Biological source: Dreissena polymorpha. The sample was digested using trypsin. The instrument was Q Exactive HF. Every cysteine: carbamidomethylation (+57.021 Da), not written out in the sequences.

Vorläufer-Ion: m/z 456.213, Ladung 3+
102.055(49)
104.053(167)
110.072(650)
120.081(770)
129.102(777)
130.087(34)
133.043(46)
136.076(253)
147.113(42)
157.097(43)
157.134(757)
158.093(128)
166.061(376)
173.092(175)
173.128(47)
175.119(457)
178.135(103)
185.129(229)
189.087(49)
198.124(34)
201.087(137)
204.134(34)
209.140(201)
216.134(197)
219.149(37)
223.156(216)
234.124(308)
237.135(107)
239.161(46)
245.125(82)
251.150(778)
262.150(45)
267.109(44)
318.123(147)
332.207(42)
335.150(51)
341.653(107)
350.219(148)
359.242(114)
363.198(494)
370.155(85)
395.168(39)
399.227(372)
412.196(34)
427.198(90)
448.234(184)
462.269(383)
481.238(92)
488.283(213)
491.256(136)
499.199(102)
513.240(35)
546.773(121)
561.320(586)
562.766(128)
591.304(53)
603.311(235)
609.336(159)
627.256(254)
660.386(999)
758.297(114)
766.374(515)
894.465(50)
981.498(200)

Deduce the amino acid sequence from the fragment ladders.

Precursor m/z 456.213 at 3+ works out to 1365.617 Da neutral mass.

y-ion series, C-terminus onward, starting at 19.018 (water plus a proton):
y1 175.119: +156.101 = R
y2 262.150: +87.031 = S
y3 363.198: +101.048 = T
y4 462.269: +99.071 = V
y5 609.336: +147.067 = F
From the last y ion up to MH+: 757.29 = an unassigned stretch

b series, read from the N-terminus, beginning at a proton (1.007):
b ion 370.155: +369.148 = an unassigned stretch
b ion 499.199: +129.044 = E
b ion 627.256: +128.057 = Q
b ion 758.297: +131.041 = M

Partial sequence: {369.148}EQMFVTSR.

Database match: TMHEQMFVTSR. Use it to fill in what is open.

The gap of 369.148 is TMH, calculated 369.147.
The peptide's calculated mass is 1365.617 Da.

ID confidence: 99%
Fragment matches: imm. F (120.08), imm. H (110.07), y3+ (363.20), y1+ (175.12), y4+ (462.27), b5+ (627.26), imm. M (104.05), y5+ (609.34), y1-NH3+ (158.09), b6+ (758.30), b4+ (499.20), b3+ (370.16), y2-NH3+ (245.13), imm. E (102.06), y2+ (262.15), int. HEQ (395.17)